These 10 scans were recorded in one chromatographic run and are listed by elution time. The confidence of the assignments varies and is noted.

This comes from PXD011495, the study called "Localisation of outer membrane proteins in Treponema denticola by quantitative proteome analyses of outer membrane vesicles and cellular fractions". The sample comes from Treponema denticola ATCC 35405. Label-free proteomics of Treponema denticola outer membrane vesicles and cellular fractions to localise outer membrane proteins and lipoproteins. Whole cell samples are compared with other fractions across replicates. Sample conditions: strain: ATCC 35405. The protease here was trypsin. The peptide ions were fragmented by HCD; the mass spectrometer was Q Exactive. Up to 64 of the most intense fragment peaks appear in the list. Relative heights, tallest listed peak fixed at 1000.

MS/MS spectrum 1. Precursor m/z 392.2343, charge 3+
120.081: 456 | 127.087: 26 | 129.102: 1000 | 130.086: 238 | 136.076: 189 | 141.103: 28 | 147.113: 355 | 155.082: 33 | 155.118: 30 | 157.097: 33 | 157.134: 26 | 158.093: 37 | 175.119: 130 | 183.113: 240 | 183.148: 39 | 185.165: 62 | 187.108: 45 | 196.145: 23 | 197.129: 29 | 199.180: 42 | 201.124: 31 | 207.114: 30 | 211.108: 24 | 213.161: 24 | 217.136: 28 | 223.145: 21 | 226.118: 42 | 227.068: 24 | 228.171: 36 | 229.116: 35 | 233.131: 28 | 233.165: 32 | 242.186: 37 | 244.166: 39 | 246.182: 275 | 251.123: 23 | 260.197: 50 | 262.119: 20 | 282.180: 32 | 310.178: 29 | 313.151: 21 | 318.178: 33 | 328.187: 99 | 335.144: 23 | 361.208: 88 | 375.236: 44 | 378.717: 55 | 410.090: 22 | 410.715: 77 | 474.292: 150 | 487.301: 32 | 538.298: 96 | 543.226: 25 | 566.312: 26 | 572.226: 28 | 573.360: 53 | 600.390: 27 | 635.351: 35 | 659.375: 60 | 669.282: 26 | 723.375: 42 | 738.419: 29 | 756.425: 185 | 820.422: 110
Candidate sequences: none found

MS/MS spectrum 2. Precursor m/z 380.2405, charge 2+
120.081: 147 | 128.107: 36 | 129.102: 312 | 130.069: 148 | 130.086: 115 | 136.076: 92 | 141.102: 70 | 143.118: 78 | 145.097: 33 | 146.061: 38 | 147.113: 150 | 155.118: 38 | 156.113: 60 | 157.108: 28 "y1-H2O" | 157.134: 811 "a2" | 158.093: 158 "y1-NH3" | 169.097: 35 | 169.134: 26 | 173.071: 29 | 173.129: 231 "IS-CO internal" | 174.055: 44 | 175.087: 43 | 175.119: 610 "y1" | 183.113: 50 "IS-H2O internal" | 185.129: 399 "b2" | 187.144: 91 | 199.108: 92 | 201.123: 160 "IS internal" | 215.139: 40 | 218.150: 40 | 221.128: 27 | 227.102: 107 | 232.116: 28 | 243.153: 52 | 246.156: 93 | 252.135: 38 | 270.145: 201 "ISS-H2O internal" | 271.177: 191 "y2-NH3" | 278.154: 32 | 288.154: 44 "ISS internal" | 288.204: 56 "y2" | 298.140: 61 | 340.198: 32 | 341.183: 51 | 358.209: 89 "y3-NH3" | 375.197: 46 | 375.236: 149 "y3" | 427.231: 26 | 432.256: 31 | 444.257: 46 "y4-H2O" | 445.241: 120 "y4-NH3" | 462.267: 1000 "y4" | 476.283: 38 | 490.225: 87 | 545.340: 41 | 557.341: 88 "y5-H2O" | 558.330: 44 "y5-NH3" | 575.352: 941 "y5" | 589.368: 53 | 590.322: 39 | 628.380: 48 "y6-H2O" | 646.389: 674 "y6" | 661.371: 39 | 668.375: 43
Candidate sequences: {"LAISSIR": "98%"}
Precursor mass error: +1.9 ppm
Protein match: Epimerase/dehydratase, putative (TDE_1439, Q73MR8)

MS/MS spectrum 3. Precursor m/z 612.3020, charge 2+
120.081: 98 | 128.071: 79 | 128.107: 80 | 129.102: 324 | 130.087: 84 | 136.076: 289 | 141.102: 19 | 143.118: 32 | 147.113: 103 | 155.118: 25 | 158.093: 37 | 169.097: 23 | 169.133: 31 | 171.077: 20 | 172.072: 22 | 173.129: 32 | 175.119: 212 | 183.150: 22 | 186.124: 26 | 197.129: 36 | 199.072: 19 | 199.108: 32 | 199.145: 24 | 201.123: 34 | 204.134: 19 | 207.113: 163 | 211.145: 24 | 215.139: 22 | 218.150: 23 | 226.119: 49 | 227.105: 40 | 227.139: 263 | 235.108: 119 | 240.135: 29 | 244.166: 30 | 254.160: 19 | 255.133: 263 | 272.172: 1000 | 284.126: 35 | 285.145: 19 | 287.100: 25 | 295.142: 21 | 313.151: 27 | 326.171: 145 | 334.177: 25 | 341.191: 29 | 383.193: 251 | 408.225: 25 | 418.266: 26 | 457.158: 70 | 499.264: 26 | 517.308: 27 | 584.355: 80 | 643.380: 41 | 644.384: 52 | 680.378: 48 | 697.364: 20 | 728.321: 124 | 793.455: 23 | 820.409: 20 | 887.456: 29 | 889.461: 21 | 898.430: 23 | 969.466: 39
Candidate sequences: none found

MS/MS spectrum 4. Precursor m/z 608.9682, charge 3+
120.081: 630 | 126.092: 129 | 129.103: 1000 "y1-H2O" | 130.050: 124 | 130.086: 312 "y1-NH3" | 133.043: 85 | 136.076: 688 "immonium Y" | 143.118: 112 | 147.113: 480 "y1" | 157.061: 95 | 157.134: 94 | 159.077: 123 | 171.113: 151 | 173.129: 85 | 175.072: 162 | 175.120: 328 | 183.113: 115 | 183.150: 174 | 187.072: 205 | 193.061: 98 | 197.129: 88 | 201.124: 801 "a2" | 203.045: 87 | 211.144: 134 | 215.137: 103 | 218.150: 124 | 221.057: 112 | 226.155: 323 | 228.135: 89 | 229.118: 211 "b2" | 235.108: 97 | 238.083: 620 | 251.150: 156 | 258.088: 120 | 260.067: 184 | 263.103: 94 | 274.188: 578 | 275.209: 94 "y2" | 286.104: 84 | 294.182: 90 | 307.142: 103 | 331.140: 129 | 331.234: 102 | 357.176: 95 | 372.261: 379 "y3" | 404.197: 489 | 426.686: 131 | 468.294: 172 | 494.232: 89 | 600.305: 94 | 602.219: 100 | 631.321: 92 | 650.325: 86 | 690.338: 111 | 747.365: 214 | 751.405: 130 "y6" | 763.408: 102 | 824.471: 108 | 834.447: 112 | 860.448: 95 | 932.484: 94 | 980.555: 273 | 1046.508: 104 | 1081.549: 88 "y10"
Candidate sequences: {"DLIGEDTGSSVYTDPKK": "90%"}
Precursor mass error: +2.1 ppm
Protein match: Lipoprotein (TDE_2139, Q73KS8)

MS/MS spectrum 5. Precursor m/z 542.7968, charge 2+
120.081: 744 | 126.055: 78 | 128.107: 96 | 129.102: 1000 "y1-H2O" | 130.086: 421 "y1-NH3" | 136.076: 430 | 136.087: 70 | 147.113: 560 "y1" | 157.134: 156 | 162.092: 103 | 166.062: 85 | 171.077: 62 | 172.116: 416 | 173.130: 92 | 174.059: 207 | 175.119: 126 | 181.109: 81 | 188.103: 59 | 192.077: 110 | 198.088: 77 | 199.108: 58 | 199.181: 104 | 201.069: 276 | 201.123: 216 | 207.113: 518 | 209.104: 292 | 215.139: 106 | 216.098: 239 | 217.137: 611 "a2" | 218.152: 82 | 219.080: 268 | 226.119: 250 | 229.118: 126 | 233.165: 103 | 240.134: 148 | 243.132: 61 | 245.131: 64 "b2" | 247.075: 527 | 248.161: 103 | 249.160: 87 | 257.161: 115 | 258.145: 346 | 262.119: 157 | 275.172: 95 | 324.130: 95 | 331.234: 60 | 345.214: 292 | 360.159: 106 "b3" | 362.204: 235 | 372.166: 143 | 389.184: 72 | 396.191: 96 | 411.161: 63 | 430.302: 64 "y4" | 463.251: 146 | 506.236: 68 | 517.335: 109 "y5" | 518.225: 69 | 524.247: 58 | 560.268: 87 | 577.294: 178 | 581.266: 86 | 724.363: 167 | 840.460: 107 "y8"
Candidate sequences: {"MIDAHSLGLK": "65%"}

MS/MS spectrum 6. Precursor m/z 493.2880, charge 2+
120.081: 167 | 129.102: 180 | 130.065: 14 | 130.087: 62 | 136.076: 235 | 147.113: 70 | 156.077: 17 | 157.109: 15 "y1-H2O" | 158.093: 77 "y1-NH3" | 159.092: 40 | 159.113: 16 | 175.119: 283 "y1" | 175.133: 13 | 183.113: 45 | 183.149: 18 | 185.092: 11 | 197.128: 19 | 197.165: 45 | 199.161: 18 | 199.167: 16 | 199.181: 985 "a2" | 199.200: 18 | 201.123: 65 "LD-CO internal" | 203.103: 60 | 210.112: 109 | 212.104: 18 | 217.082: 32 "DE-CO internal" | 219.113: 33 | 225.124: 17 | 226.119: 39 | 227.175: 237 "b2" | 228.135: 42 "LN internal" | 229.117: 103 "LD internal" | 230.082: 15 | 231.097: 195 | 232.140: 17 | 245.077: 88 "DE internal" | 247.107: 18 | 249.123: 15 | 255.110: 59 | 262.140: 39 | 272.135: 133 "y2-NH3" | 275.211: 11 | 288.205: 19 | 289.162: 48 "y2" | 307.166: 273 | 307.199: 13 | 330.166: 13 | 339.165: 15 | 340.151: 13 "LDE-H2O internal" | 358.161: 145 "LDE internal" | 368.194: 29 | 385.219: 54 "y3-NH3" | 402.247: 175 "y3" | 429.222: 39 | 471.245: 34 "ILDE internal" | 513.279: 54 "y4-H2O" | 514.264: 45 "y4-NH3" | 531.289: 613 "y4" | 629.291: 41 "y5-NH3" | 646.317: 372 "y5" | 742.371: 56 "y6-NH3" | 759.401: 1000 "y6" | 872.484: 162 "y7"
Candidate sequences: {"IILDELNR": "99%"}
Precursor mass error: +1.1 ppm
Protein match: Membrane protein, putative (TDE_2706, Q73J70)

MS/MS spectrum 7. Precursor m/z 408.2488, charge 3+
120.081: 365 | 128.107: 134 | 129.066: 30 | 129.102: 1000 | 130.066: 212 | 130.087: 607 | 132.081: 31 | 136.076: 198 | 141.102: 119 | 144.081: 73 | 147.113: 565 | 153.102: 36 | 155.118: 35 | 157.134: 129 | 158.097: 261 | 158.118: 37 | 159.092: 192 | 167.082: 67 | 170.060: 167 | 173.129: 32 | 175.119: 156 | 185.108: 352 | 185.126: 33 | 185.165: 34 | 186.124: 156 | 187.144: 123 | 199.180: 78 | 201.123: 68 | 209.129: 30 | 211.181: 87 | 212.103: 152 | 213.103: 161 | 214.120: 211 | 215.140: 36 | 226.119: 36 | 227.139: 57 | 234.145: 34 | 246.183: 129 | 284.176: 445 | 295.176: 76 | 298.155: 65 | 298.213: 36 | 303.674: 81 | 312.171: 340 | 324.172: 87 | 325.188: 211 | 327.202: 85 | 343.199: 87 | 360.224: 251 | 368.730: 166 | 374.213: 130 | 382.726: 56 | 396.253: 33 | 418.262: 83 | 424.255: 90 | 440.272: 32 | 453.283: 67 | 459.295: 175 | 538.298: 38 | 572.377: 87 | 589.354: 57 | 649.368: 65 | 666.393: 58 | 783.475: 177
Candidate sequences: unknown

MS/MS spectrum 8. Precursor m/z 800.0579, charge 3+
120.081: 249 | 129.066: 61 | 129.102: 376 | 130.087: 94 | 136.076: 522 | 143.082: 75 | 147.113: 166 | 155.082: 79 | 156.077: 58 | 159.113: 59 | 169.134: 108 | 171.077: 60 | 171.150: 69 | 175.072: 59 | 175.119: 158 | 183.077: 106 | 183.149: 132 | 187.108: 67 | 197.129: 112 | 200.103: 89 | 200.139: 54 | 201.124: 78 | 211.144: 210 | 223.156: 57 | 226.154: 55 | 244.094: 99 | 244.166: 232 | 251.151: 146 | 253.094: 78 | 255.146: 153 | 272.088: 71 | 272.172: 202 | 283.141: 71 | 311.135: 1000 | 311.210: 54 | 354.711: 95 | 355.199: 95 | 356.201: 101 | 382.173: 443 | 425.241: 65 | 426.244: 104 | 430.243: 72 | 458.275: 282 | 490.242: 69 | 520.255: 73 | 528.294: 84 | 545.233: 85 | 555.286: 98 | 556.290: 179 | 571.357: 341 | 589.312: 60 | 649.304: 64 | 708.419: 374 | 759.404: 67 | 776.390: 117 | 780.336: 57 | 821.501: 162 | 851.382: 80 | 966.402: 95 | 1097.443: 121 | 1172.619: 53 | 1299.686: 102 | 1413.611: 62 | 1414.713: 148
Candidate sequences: no reliable match

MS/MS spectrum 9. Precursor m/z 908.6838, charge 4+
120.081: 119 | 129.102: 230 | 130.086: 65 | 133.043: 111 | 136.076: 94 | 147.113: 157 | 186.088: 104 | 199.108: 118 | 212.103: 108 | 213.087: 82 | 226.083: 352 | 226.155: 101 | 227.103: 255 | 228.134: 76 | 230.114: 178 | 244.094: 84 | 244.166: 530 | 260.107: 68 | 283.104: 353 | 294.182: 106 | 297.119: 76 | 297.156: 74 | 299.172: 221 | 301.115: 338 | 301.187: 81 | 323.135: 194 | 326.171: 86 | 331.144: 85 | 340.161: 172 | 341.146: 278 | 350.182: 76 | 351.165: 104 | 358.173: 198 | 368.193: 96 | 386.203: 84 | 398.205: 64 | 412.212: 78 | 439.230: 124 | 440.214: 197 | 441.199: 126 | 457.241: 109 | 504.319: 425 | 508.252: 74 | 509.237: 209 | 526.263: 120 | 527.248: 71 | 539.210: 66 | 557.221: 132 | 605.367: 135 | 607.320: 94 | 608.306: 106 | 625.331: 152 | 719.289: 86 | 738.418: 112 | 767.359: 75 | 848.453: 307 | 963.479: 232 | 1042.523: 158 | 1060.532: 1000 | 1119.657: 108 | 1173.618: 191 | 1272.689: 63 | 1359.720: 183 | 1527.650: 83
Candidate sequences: unassigned
Several fragments fit a peptide of similar m/z: QTQVSVLPDGGETPLFK, 2+, precursor 908.48. Ions: 147.11: y1 | 230.11: b2 | 294.18: y2 | 358.17: b3 | 457.24: b4 | 504.32: y4 | 605.37: y5 | 848.45: y8 | 963.48: y9 | 1060.53: y10 | 1173.62: y11 | 1272.69: y12 | 1359.72: y13

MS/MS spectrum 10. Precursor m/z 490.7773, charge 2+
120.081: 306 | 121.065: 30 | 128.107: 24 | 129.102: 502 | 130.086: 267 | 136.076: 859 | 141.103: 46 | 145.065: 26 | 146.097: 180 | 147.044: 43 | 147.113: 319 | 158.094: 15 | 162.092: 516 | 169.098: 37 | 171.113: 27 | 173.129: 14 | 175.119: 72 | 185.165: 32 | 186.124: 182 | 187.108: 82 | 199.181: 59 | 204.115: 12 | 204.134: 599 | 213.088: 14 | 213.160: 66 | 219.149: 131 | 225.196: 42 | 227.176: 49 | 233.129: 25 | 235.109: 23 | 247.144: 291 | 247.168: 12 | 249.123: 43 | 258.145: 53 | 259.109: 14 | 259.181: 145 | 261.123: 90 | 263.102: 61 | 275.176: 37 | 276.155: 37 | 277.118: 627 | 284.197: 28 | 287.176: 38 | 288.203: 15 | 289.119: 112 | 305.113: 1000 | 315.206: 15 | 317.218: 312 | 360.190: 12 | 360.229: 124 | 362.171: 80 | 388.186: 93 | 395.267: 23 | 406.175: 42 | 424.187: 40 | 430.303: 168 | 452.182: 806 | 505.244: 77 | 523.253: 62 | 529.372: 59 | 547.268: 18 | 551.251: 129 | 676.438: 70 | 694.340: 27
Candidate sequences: no confident match